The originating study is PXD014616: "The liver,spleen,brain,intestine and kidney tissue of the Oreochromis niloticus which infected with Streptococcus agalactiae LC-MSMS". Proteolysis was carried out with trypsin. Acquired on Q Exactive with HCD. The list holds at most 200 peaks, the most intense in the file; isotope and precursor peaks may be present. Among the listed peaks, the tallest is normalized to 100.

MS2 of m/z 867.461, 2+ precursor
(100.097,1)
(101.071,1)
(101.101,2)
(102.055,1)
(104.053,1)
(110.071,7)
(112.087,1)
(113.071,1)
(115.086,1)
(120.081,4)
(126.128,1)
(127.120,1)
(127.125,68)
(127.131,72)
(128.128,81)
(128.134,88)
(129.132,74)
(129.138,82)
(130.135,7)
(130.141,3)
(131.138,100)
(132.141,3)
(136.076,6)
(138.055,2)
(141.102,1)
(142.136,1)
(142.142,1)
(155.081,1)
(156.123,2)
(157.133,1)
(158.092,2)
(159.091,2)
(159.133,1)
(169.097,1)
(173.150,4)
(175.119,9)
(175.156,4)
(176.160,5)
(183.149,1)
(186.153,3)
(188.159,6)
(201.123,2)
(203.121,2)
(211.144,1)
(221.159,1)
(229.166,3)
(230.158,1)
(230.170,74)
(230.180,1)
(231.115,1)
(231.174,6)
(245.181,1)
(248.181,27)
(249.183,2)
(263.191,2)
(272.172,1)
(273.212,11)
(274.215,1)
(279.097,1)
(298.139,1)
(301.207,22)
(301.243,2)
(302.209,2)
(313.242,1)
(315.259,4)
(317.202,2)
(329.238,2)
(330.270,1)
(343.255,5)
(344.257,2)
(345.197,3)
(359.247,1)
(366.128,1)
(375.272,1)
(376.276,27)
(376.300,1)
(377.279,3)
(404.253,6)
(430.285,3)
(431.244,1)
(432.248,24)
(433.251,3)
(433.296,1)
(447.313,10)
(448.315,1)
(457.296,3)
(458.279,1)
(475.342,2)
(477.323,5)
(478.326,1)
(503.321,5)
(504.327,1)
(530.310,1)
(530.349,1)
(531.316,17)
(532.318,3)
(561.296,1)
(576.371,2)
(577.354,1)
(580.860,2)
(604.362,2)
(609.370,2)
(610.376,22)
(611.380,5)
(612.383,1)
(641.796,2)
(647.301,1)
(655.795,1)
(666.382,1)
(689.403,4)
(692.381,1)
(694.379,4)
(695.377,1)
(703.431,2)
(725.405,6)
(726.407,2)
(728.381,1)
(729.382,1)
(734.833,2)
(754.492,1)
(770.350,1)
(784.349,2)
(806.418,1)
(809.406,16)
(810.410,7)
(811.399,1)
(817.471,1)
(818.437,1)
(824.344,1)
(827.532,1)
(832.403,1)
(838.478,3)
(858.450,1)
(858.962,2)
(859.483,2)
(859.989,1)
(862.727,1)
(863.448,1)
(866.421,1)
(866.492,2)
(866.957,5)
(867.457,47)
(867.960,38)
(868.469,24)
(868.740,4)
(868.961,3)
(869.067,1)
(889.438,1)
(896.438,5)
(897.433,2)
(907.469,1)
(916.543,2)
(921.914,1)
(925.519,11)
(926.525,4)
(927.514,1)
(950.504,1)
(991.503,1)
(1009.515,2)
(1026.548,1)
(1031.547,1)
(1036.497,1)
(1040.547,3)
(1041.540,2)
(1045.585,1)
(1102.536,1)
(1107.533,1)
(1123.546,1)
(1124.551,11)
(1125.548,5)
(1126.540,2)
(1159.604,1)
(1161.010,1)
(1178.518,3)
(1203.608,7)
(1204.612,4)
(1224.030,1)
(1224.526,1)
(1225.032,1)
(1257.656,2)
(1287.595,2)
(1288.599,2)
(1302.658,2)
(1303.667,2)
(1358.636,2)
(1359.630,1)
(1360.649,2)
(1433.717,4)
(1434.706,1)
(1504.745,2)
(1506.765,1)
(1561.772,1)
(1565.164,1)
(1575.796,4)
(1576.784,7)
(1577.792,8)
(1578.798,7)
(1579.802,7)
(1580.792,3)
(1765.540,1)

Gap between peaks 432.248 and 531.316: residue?
The observed gap, 99.068, agrees with the residue mass of valine (V), 99.068.

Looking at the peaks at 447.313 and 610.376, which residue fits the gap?
With a residue mass of 163.063, tyrosine (Y) matches the gap of 163.063.

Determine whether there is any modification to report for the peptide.
Yes. To report: a TMT 6/10/11-plex tag on the N-terminus and a TMT 6/10/11-plex tag on K11.

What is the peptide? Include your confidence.
(tmt)-AMVYDSLDYAK(tmt)
How sure: confident, 99%

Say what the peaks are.
376.276,y1 +K(tmt)
447.313,y2 +A
610.376,y3 +Y
725.405,y4 +D
925.519,y6 +SL
1040.547,y7 +D
1203.608,y8 +Y
1433.717,y10 +MV
301.207,b1 +(tmt)-A
432.248,b2 +M
531.316,b3 +V
694.379,b4 +Y
809.406,b5 +D
896.438,b6 +S
1009.515,b7 +L
1124.551,b8 +D
359.247,y1-NH3
430.285,y2-NH3
991.503,b7-H2O
273.212,a1
404.253,a2
503.321,a3
666.382,a4
858.450,precursor-H2O++
867.457,precursor++
201.123,int(SL)
203.121,int(MV-CO)
231.115,int(MV)
279.097,int(YD)
366.128,int(YDS)
104.053,Imm-M
136.076,Imm-Y
230.170,cleaved tag
126.128,tag reporter
127.120,tag reporter
127.125,tag reporter
127.131,tag reporter
128.128,tag reporter
128.134,tag reporter
129.132,tag reporter
129.138,tag reporter
130.135,tag reporter
130.141,tag reporter
131.138,tag reporter
132.141,tag reporter 13C
231.174,cleaved tag 13C
274.215,a1 13C
302.209,b1 13C
377.279,y1 13C
433.251,b2 13C
448.315,y2 13C
504.327,a3 13C
532.318,b3 13C
611.380,y3 13C
612.383,y3 13C2
695.377,b4 13C
726.407,y4 13C
810.410,b5 13C
867.960,precursor++ 13C
868.469,precursor++ 13C2
926.525,y6 13C
1125.548,b8 13C
1204.612,y8 13C